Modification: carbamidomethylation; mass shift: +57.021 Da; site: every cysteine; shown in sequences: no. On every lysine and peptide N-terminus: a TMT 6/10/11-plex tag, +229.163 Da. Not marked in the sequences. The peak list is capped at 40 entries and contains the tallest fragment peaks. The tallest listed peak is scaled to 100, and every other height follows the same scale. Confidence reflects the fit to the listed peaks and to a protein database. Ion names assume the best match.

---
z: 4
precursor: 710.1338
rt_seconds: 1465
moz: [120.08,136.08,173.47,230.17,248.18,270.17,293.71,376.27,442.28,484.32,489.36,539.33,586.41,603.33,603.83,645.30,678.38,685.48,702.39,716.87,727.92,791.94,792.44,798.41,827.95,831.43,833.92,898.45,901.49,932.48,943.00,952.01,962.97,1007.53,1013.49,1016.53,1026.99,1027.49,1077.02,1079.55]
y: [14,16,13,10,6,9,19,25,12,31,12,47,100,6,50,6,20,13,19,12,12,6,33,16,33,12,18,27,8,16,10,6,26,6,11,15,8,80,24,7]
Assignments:
| m/z | ion |
|---|---|
| 586.41 | y3+ |
| 1027.49 | b15++ |
| 603.83 | b8++ |
| 898.45 | b13++ |
| 962.97 | b14++ |
| 376.27 | y1+ |
| 1077.02 | b16++ |
| 293.71 | y3++ |
| 833.92 | b12++ |
| 798.41 | b11++ |
| 136.08 | imm Y |
| 120.08 | imm F |
| 685.48 | y4+ |
| 716.87 | b10++ |
| 489.36 | y2+ |
| 230.17 | intact tag |
| 645.30 | b5+ |
Best candidate: DGGGEFGKPEYAEEEVVPLK (prob. 0.99)
Elemental formula: C120[13C]12H204N25[15N]3O40
Calculated mass: 2836.5103 Da
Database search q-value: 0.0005
Protein match: Uncharacterized protein (CTHT_0063190, G0SEB8)
Position in protein: 153-172
Neutral mass: 2836.506 Da
Order not fixed by the main ion series: D1-E5, F6-K8, P9-E10

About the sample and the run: The sample was sourced from Thermochaetoides thermophila. The digest was prepared with trypsin. Fragmentation: HCD; instrument: Q Exactive Plus.